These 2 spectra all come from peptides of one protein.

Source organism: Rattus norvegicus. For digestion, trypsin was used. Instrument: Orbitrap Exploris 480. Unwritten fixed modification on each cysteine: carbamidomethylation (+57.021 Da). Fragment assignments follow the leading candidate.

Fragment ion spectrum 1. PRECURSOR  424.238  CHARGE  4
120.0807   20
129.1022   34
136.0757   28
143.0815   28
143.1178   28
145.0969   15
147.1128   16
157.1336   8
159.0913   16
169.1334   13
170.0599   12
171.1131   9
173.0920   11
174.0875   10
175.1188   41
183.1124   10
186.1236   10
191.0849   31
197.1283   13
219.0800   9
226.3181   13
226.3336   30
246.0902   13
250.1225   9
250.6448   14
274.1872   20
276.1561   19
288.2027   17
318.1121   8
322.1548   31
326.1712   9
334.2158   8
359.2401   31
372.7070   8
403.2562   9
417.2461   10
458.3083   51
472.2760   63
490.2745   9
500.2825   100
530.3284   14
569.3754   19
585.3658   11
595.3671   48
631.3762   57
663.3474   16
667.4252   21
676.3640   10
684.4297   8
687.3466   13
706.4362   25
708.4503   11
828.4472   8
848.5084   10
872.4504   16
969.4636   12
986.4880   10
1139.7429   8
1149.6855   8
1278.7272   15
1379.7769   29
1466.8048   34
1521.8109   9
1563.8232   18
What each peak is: 175.1188 [y1 +R]; 288.2027 [y2 +L]; 359.2401 [y3 +A]; 458.3083 [y4 +V]; 595.3671 [y5 +H]; 708.4503 [y6 +L]; 1149.6855 [y10]; 1278.7272 [y11 +E]; 1379.7769 [y12 +T]; 1466.8048 [y13 +S]; 986.4880 [b9]; 1563.8232 [y14-NH3]; 969.4636 [b9-NH3]
Sequence: INSTEDRAVLHVALR
Confidence: 99%

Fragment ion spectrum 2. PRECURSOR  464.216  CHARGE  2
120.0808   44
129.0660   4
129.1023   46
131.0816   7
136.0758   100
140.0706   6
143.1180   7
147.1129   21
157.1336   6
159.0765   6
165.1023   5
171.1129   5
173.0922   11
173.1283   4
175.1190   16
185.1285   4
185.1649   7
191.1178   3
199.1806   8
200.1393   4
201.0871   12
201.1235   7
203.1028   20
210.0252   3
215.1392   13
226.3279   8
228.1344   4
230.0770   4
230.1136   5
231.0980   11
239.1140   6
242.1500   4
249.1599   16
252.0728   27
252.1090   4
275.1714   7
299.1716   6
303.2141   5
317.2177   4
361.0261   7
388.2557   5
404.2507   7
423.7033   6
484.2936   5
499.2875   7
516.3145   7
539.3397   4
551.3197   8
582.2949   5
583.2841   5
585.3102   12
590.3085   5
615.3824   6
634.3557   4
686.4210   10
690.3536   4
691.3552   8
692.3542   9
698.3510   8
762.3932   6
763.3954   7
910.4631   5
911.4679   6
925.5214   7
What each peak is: 147.1129 [y1 +K]; 317.2177 [y3 +GL]; 404.2507 [y4 +S]; 551.3197 [y5 +F]; 698.3510 [y6 +M[+15.9949]]; 230.0770 [b2 +DN]; 129.1023 [y1-H2O]; 634.3557 [y6-CH4SO]; 120.0808 [immonium F]
Sequence: DNM[+15.9949]FSGLK
Confidence: 99%

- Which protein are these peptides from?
  Glucose-6-phosphate isomerase (Gpi, Q6P6V0).

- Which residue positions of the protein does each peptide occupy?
  DNMFSGLK (82-89), INSTEDRAVLHVALR (90-104).

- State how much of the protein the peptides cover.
  Coverage 4% (23/558 residues).